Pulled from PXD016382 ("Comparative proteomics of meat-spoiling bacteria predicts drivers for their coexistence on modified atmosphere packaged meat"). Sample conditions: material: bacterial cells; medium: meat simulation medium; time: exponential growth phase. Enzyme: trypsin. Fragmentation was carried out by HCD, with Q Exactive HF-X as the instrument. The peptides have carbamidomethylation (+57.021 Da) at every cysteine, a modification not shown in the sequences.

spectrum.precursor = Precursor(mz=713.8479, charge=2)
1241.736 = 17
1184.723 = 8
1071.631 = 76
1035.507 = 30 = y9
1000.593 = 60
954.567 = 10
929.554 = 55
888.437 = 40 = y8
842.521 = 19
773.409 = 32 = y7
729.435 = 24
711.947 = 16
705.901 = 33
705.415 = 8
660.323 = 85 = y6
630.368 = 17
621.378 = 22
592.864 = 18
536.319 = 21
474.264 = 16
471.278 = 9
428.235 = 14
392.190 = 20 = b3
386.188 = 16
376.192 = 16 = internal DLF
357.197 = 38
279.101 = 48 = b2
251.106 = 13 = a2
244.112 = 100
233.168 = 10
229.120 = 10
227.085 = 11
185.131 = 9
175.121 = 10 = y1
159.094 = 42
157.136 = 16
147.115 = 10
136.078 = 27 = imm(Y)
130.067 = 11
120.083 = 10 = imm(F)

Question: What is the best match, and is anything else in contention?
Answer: YDLFDLPMAGER
Certainty: almost certain

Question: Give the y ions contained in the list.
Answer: y1, y6, y7, y8 and y9.